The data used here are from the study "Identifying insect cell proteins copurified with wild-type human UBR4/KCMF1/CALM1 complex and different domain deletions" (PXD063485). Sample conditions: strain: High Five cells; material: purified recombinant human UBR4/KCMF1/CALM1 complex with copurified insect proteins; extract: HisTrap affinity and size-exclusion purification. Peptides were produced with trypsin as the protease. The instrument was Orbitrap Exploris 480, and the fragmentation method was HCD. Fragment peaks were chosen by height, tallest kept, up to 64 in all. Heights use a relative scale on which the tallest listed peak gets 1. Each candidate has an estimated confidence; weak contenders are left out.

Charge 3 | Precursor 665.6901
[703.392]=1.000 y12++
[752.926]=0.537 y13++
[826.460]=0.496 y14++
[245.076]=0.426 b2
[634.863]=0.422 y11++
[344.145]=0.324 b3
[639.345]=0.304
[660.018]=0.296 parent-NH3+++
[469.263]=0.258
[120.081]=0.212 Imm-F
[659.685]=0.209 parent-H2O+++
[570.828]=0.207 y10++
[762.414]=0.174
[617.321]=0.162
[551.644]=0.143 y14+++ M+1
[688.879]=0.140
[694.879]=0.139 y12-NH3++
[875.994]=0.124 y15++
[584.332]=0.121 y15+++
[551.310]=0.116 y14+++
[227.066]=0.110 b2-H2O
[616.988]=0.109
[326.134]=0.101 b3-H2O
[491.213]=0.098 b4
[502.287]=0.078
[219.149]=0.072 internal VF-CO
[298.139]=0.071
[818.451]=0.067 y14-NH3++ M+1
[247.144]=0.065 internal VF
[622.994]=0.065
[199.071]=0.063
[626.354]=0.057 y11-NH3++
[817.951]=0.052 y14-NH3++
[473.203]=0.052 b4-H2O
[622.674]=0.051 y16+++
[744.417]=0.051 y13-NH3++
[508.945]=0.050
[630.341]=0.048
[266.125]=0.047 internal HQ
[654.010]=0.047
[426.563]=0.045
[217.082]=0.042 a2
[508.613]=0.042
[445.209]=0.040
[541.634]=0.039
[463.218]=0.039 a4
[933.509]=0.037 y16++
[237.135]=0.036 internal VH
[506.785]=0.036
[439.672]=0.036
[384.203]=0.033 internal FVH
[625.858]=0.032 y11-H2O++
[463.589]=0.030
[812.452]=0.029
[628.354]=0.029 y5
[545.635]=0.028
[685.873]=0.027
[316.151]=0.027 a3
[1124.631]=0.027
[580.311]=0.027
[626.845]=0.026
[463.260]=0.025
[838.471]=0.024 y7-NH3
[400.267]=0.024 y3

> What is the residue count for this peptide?
It has 17 residues.

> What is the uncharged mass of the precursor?
1994.048 Da [(m/z − 1.00728) × 3].

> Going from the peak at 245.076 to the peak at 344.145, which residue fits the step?
The peaks are 99.069 apart, matching valine (V) with residue mass 99.068.

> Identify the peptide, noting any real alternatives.
1. EDVFVHQTAIARNNPRK | 0.99